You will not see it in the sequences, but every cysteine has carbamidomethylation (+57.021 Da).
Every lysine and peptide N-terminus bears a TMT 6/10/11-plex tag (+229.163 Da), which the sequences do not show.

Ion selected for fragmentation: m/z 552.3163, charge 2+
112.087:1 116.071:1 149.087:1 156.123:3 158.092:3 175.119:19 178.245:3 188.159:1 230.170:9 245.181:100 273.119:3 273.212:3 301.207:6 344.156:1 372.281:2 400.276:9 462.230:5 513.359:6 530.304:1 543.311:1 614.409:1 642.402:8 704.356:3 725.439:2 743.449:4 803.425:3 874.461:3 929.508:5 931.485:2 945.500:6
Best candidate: AVIETADR - 99%
Elemental formula: C44[13C]4H83N12[15N]O16 | Error: -0.4 ppm | Intensity explained: 44% | Bond coverage: 6 of 7 | Protein: Peptidyl-prolyl cis-trans isomerase D (PPID, Q08752) | Residues: 258-265 | Stretches of unproven order: A6-D7
Peak labels: 175.119 y1, 462.230 y4, 704.356 y6, 803.425 y7, 301.207 b1, 400.276 b2, 513.359 b3, 642.402 b4, 743.449 b5, 929.508 b7, 158.092 y1-NH3, 273.119 y2-NH3, 344.156 y3-NH3, 725.439 b5-H2O, 273.212 a1, 372.281 a2, 614.409 a4, 543.311 precursor-H2O 2+, 112.087 imm. R-NH3, 230.170 cleaved tag

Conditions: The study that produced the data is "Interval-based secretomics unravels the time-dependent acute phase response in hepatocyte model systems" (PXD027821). The material is from Homo sapiens. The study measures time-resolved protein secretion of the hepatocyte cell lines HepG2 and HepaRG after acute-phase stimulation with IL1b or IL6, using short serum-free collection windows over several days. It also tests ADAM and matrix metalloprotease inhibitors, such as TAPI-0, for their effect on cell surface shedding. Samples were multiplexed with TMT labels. Experimental condition: material: secretome (cell culture supernatant). Peptides were generated by digestion with trypsin. MS used: Q Exactive.